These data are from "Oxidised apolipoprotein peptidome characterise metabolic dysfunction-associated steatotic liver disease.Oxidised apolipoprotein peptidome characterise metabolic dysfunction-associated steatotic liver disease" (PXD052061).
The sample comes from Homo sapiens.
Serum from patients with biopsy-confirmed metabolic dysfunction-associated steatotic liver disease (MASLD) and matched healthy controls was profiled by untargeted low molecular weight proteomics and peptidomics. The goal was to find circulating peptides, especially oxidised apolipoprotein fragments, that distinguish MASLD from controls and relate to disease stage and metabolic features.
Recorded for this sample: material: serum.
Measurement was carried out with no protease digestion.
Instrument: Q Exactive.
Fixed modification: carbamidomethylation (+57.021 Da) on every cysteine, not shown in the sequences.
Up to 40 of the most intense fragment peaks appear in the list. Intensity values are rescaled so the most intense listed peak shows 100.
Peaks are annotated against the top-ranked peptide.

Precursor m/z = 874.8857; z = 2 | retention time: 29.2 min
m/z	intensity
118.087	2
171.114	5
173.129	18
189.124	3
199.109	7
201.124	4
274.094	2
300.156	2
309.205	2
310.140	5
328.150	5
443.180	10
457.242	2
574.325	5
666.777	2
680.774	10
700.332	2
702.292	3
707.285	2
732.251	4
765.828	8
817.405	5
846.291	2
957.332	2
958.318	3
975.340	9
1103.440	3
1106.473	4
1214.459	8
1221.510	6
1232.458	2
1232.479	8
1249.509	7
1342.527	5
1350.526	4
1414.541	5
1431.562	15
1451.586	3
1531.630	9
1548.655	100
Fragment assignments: 118.087 y1, 189.124 y2, 574.325 y5, 817.405 y7, 1106.473 y9, 1221.510 y10, 1451.586 y12, 1548.655 y13, 201.124 b2, 171.114 y2-H2O, 300.156 y3-NH3, 666.777 y11-H2O(2+), 1531.630 y13-NH3, 765.828 y13-H2O(2+), 173.129 a2, 199.109 int. PT, 310.140 int. PTE-H2O, 328.150 int. PTE, 443.180 int. PTED, 457.242 int. KEQA, 732.251 int. PTEDCE
Best candidate: SLPTEDCENEKEQAV [0.99]
Formula: C70H113N19O31S | Bond coverage: 8 of 14 | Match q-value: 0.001 | Source protein: Apolipoprotein F (APOF, Q13790) | Location: 165-179